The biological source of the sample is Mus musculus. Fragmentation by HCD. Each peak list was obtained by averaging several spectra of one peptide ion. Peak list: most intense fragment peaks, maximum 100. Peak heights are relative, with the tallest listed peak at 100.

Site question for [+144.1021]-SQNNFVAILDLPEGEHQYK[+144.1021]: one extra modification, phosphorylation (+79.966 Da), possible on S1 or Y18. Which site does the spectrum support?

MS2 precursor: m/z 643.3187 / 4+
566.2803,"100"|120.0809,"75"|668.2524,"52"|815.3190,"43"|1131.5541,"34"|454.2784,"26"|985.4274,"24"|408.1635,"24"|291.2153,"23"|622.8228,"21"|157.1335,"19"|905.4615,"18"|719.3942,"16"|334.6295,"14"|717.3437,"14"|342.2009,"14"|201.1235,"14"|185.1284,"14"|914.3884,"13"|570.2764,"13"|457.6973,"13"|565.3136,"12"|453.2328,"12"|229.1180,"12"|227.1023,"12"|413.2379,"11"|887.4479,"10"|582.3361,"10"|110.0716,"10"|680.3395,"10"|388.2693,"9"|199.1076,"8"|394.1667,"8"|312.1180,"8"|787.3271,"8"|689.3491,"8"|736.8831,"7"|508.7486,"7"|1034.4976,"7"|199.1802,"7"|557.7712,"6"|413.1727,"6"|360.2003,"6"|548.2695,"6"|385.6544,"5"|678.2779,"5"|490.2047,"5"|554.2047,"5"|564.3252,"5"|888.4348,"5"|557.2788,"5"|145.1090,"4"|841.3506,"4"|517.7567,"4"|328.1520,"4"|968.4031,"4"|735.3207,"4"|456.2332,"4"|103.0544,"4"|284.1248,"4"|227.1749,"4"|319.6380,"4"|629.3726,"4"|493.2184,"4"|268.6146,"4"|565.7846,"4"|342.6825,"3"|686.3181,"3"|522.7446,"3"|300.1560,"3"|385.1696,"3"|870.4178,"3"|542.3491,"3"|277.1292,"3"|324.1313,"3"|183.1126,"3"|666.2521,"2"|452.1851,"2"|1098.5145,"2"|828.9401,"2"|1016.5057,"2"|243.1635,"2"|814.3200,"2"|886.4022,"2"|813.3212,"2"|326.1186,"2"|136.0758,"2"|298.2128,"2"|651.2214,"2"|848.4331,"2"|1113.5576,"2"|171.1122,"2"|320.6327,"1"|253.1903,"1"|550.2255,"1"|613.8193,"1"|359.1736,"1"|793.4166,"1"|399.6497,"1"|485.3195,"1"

Modification site S1, peptide [+144.1021]-S[+79.9663]QNNFVAILDLPEGEHQYK[+144.1021]. Looking at y8 2+ at 566.2803, b4 at 668.2524 and b5 at 815.3190, the match is with S1, not with Y18.

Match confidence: 0.99
Annotation:
  110.0716 imm. H
  120.0809 imm. F
  136.0758 imm. Y
  145.1090 cleaved tag
  157.1335 AI-CO internal
  171.1122 VA internal
  185.1284 AI internal
  199.1076 PE-CO internal
  199.1802 IL-CO internal
  201.1235 LD-CO internal
  227.1023 PE internal
  227.1749 IL internal
  229.1180 LD internal
  284.1248 PEG internal
  291.2153 y1
  298.2128 AIL internal
  324.1313 GEH internal
  342.2009 ILD internal
  360.2003 y4 2+
  413.1727 PEGE internal
  413.2379 AILD internal
  452.1851 GEHQ internal
  453.2328 y6 2+
  454.2784 y2
  456.2332 b3-H3PO4
  508.7486 y7-H2O 2+
  517.7567 y7 2+
  550.2255 PEGEH internal
  554.2047 b3
  557.2788 y8-H2O 2+
  557.7712 y8-NH3 2+
  564.3252 y3-H2O
  565.3136 y3-NH3
  566.2803 y8 2+
  570.2764 b4-H3PO4
  582.3361 y3
  613.8193 y9-H2O 2+
  622.8228 y9 2+
  651.2214 b4-NH3
  668.2524 b4
  678.2779 PEGEHQ internal
  680.3395 y10 2+
  717.3437 b5-H3PO4
  719.3942 y4
  736.8831 y11 2+
  787.3271 a5
  793.4166 y12 2+
  815.3190 b5
  828.9401 y13 2+
  848.4331 y5
  886.4022 a6
  887.4479 b7-H3PO4
  888.4348 y6-NH3
  905.4615 y6
  914.3884 b6
  968.4031 b7-NH3
  985.4274 b7
  1034.4976 y7
  1098.5145 b8
  1113.5576 y8-H2O
  1131.5541 y8